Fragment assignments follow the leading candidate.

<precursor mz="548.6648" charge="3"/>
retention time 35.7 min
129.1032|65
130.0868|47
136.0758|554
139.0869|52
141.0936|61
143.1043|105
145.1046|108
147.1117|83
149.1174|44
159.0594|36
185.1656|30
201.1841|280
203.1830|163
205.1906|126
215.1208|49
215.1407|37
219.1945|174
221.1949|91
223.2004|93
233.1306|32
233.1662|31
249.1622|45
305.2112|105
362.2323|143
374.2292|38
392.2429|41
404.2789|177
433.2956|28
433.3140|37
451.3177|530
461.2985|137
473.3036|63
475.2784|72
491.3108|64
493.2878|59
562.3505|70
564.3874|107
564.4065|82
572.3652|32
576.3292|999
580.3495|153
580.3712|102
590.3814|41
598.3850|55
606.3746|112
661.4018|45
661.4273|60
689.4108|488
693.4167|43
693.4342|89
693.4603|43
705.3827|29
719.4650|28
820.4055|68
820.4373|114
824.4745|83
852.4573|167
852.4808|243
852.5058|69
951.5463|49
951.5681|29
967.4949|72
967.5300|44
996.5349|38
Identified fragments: {"136.0758": "imm(Y)", "305.2112": "whole tag", "362.2323": "b1", "433.3140": "a2", "451.3177": "y1", "461.2985": "b2", "562.3505": "y2-H2O", "576.3292": "b3", "580.3712": "y2", "689.4108": "b4", "693.4342": "y3", "852.4808": "b5", "951.5463": "b6"}
Potential peptides:
* (itraq8)-GVDLYVLEK(itraq8) (prob. 99%)
PTMs: an iTRAQ 8-plex tag on the N-terminus and an iTRAQ 8-plex tag on K9
Error: -1.8 ppm
Share of listed intensity explained: 48%
Backbone bonds with an ion: 8 of 8
Taxon: Felis catus
Neutral mass: 1642.973 Da
Residues the ladder does not order: none

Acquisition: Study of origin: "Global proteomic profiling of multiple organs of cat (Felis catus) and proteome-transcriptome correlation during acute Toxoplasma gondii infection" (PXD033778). Organism: Felis catus. Sample details: time: 7 days post-infection. Enzyme: trypsin. Note that the instrument was TripleTOF 5600.